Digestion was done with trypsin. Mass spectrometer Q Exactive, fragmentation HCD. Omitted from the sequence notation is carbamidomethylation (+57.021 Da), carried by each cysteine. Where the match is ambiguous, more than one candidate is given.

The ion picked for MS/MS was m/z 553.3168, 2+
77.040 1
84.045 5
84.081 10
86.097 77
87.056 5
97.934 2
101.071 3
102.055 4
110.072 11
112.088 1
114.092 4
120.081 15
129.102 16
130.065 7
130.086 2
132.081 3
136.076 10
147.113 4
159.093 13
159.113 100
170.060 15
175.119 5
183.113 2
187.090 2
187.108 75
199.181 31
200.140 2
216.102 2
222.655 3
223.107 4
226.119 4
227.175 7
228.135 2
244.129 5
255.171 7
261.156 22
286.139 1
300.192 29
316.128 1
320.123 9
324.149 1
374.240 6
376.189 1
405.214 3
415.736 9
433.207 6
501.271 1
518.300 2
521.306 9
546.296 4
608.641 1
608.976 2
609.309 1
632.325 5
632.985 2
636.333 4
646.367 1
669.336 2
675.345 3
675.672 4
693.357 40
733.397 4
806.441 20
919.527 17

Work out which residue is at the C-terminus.
Lysine [K].

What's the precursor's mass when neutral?
From (m/z − 1.00728) × 2 we get 1104.619 Da.

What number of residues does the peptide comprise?
Length: 10 residues.

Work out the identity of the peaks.
84.08 -> Imm-K-NH3, 86.10 -> Imm-L/I, 87.06 -> Imm-N, 120.08 -> Imm-F, 129.10 -> y1-H2O, 130.09 -> y1-NH3, 147.11 -> y1, 159.11 -> a2, 187.11 -> b2, 199.18 -> int LI-CO, 200.14 -> int LN-CO, 227.18 -> int LI, 228.14 -> int LN, 244.13 -> y2-NH3, 261.16 -> y2, 286.14 -> int IGD, 300.19 -> b3, 320.12 -> int GDF, 374.24 -> y3, 376.19 -> int DFL, 433.21 -> int IGDF, 521.31 -> y4, 636.33 -> y5, 675.35 -> y6-H2O, 693.36 -> y6, 806.44 -> y7, 919.53 -> y8

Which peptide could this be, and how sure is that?
SVLIGDFLNK - 0.99

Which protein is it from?
mRNA (guanine-N(7))-methyltransferase (NEMVEDRAFT_v1g12461, A7S6Z4), residues 35 to 44.